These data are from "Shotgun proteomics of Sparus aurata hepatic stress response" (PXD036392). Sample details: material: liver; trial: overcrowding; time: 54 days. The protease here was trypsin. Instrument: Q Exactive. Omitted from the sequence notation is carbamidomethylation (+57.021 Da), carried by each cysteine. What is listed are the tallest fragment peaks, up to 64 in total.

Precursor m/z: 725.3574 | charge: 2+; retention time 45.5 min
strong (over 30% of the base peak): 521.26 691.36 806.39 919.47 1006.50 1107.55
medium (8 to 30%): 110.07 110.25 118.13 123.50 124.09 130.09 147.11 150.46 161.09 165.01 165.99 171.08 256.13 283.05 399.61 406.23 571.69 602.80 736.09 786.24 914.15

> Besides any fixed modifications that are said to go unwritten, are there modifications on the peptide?
No modifications to list.

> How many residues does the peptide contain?
It has 15 residues.

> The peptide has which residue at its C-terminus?
K (lysine).

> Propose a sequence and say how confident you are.
STGPTSLDAVDASTK (confidence 99%)

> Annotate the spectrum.
147.11 = y1, 406.23 = y4, 521.26 = y5, 691.36 = y7, 806.39 = y8, 919.47 = y9, 1006.50 = y10, 1107.55 = y11, 602.80 = y12(2+), 130.09 = y1-NH3, 171.08 = b2-H2O, 161.09 = a2, 256.13 = internal-TGP

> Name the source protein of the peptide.
Erythrocyte membrane protein band 4.1 like 3 (EPB41L3, A0A671VVM8), residues 1095 to 1109.

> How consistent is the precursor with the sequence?
Referenced to the computed m/z of 725.3570, the error is +0.5 ppm.

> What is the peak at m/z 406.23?
The peak at m/z 406.23 comes from y4, that is, the last 4 residues (ASTK), charge 1+.

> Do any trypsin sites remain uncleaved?
Missed sites: 0.